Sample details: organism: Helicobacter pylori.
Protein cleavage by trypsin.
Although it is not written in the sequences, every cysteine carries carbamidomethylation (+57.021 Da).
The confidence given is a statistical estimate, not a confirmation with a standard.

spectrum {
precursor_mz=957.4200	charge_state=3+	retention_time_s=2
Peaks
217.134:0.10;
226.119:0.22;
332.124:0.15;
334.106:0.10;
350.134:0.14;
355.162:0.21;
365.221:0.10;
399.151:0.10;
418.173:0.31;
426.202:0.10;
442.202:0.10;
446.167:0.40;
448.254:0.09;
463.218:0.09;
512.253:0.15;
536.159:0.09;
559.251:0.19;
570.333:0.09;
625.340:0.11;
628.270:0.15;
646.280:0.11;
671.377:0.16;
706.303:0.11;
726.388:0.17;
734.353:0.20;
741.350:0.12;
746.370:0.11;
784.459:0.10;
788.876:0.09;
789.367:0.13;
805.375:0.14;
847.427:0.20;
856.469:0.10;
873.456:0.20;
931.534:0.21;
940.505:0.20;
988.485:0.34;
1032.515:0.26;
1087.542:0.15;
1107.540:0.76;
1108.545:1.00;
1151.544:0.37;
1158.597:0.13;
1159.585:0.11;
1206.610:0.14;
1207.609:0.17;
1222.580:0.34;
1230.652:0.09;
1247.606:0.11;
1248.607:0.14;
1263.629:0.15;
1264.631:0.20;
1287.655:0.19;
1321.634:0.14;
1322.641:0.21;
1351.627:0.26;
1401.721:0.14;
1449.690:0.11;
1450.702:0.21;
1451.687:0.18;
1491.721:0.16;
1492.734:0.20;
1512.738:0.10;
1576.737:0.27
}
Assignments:
* 365.22 = y3 +AFK
* 512.25 = y4 +M(ox)
* 625.34 = y5 +L
* 726.39 = y6 +T
* 873.46 = y7 +F
* 988.49 = y8 +D
* 1151.54 = y9 +Y
* 1222.58 = y10 +A
* 1351.63 = y11 +E
* 1576.74 = y13 +PQ
* 788.88 = y13++
* 446.17 = b4
* 559.25 = b5 +I
* 646.28 = b6 +S
* 448.25 = y4-CH4SO
* 1087.54 = y9-CH4SO
* 1512.74 = y13-CH4SO
* 628.27 = b6-H2O
* 741.35 = b7-H2O
* 418.17 = a4
* 350.13 = AYD internal
* 355.16 = PQE internal
* 426.20 = PQEA internal
* 536.16 = CTCN internal
Peptide: DSGWISLCTCNPQEAYDFTLM(ox)AFK 0.99
Modifications: oxidation on M21
Precursor mass error: -0.5 ppm
Cleavages seen: 13 of 23
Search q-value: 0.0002
Measured neutral mass: 2869.238 Da
Order taken from the database: D1-W4, L7-N11, P12-Q13, A22-K24
Probable co-eluting peptide: LPSVSFSVISMDLPFSQGQICGAEGIK, 3+, precursor 956.49. Ions: y7 734.35, y10 1032.52, y12 1247.61, b12 1263.63, y14 1491.72